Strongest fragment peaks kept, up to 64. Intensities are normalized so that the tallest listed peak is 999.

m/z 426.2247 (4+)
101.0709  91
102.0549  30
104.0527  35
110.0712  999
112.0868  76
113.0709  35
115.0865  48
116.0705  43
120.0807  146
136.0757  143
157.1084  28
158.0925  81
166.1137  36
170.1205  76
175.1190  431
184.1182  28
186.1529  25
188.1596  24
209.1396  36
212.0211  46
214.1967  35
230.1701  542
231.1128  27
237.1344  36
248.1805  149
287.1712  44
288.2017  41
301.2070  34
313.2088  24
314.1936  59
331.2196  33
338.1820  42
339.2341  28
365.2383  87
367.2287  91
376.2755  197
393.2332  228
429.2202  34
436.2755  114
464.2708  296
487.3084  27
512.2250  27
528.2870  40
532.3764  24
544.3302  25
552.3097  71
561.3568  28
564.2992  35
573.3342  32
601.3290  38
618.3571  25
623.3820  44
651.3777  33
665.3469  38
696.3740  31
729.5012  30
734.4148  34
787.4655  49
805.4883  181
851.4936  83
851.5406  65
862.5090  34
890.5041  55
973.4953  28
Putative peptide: [TMT6plex]-YAHQSGFHVDRR (confident, 99%)
Modifications: a TMT 6/10/11-plex tag on the N-terminus
Chemical formula: C72[13C]4H113N24[15N]O20
Calculated monoisotopic mass: 1700.8698 Da
Matched intensity: 65%
Protein: Isoleucine--tRNA ligase, cytoplasmic (IARS1, P41252)
Species: Homo sapiens
Identified fragments:
m/z 101.0709: immonium Q
m/z 110.0712: immonium H
m/z 112.0868: immonium R-NH3
m/z 120.0807: immonium F
m/z 136.0757: immonium Y
m/z 157.1084: y1-H2O
m/z 158.0925: y1-NH3
m/z 166.1137: y2^2
m/z 175.1190: y1
m/z 209.1396: int. HV-CO
m/z 230.1701: intact tag
m/z 237.1344: int. HV
m/z 313.2088: y2-H2O
m/z 314.1936: y2-NH3
m/z 331.2196: y2
m/z 365.2383: a1
m/z 393.2332: b1
m/z 429.2202: y3-NH3
m/z 436.2755: a2
m/z 464.2708: b2
m/z 528.2870: y4-NH3
m/z 573.3342: a3
m/z 601.3290: b3
m/z 665.3469: y5-NH3
m/z 973.4953: y8

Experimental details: Material from Homo sapiens was analysed. Sample details: material: esophageal biopsy; multiplexed: Barrett's esophagus, paired adjacent normal and non-Barrett's control biopsies. The sample was digested using trypsin. Instrument used: Q Exactive HF-X. The peak lists were processed by MaxQuant, which moves fragments of known charge to their 1+ m/z.